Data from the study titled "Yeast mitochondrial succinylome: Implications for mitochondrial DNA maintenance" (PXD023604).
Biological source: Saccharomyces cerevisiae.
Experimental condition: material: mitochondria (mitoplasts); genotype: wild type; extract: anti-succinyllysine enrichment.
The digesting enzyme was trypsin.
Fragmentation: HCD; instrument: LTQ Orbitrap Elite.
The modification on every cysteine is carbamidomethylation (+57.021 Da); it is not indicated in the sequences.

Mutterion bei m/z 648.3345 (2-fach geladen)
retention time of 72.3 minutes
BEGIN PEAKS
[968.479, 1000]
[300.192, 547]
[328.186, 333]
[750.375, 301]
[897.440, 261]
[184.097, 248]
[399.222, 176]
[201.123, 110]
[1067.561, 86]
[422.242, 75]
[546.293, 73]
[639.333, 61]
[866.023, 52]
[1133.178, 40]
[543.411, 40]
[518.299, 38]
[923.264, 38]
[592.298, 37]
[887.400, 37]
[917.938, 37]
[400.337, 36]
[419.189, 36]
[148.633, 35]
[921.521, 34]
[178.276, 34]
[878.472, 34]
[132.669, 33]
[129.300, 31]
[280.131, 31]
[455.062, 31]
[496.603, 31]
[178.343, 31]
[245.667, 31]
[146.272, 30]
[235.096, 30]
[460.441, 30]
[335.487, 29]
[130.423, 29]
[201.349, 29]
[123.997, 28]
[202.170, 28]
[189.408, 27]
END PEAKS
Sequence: K[Succinyl]VAFTGSTATGR
Posterior probability: 90%
Elemental formula: C55H90N16O20
Calculated mass: 1294.6517 Da
Precursor error: +2.1 ppm
Intensity explained: 71%
Bond coverage: 5 of 11
Source protein: Potassium-activated aldehyde dehydrogenase, mitochondrial (ALD4, P46367)
Species: Saccharomyces cerevisiae
Fragment assignments: 592.298 is y6 | 750.375 is y8 | 897.440 is y9 | 968.479 is y10 | 1067.561 is y11 | 328.186 is b2 | 399.222 is b3 | 546.293 is b4 | 201.123 is a1 | 300.192 is a2 | 518.299 is a4 | 639.333 is precursor-H2O++